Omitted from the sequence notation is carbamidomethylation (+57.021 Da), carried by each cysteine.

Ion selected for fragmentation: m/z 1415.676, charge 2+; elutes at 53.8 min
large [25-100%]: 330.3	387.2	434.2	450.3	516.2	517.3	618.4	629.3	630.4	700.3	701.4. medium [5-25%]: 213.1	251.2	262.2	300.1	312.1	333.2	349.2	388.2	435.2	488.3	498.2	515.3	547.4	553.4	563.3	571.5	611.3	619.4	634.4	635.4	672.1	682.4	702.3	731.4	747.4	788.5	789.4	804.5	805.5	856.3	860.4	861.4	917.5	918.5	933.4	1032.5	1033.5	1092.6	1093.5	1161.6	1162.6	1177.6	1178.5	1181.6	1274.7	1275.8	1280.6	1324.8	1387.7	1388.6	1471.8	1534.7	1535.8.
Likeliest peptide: (ac)-STVGELACSYAVM(ox)ILEDEGIAITSDK
Conf.: 0.99
Modified residues: acetylation on the N-terminus and oxidation on M13
Theoretical neutral mass: 2829.3300 Da
Intensity explained: 61%
Backbone bonds with an ion: 17 of 25
Taxon: Arabidopsis thaliana
Precursor neutral mass: 2829.337 Da
Assigned peaks: y2 = 262.2 | y3 = 349.2 | y4 = 450.3 | y5 = 563.3 | y6 = 634.4 | y7 = 747.4 | y8 = 804.5 | y9 = 933.4 | y11 = 1177.6 | b3 = 330.3 | b4 = 387.2 | b5 = 516.2 | b6 = 629.3 | b7 = 700.3 | b8 = 860.4 | b11 = 1181.6 | b12 = 1280.6 | b2-H2O = 213.1 | b3-H2O = 312.1 | b5-H2O = 498.2 | b6-H2O = 611.3 | b7-H2O = 682.4 | a5 = 488.3 | b10-H2O or y20-H2O++ = 1092.6 | b4 13C = 388.2 | b5 13C = 517.3 | b6 13C = 630.4 | y6 13C = 635.4 | b7 13C = 701.4 | b8 13C = 861.4 | y11 13C = 1178.5

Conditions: The sample derives from Arabidopsis thaliana. Conditions of this sample: treatment: CLE45 peptide; material: roots; dose: 20 nM; time: 3 h treatment; extract: anti-GFP immunoprecipitate, gel lane 15-250 kDa. Protein digestion was performed with trypsin. MS/MS acquired on Orbitrap Fusion. Fragment m/z values are accurate only to about 0.5.